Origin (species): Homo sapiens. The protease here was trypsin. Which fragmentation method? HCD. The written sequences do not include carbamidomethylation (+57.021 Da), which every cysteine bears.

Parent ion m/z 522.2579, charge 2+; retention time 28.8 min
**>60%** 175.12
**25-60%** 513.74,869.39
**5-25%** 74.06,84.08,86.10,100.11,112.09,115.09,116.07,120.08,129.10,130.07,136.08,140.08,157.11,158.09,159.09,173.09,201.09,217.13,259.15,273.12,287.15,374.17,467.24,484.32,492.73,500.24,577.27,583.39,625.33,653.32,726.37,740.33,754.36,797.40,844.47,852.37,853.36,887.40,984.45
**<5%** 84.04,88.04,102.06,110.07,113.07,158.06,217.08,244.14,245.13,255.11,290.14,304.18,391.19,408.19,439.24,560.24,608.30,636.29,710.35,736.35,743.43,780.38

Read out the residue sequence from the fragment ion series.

For the precursor at m/z 522.2579 in charge state 2+, the neutral mass is 1042.501 Da.

y ladder, starting at 19.018 for water plus a proton, read from the C-terminus:
y1 175.12: +156.10 = R
y2 290.14: +115.02 = D
y3 391.19: +101.05 = T
y4 577.27: +186.08 = W
y5 740.33: +163.06 = Y
y6 887.40: +147.07 = F
Intact peptide (MH+) less the final y ion: 156.11 = R

The b series goes from the N-terminus, and its starting value is a proton (1.007):
b2 304.18: +303.17 = tentatively F + R, order unknown
b3 467.24: +163.06 = Y
b4 653.32: +186.08 = W
b5 754.36: +101.04 = T
b6 869.39: +115.03 = D
MH+ minus water minus the last b ion: 156.11 = R

The assignment is RFYWTDR, and calculation gives its mass as 1042.498 Da.

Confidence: firm, 99%
Explained peaks: 175.12 -> y1+ +R, 290.14 -> y2+ +D, 391.19 -> y3+ +T, 577.27 -> y4+ +W, 740.33 -> y5+ +Y, 887.40 -> y6+ +F, 304.18 -> b2+ +RF, 467.24 -> b3+ +Y, 653.32 -> b4+ +W, 754.36 -> b5+ +T, 869.39 -> b6+ +D, 157.11 -> y1-H2O+, 158.09 -> y1-NH3+, 273.12 -> y2-NH3+, 374.17 -> y3-NH3+, 560.24 -> y4-NH3+, 287.15 -> b2-NH3+, 636.29 -> b4-NH3+, 736.35 -> b5-H2O+, 852.37 -> b6-NH3+, 439.24 -> a3+, 625.33 -> a4+, 726.37 -> a5+, 513.74 -> p-NH3++, 217.08 -> int(TD), 74.06 -> immonium T, 88.04 -> immonium D, 112.09 -> immonium R-NH3, 120.08 -> immonium F, 136.08 -> immonium Y, 159.09 -> immonium W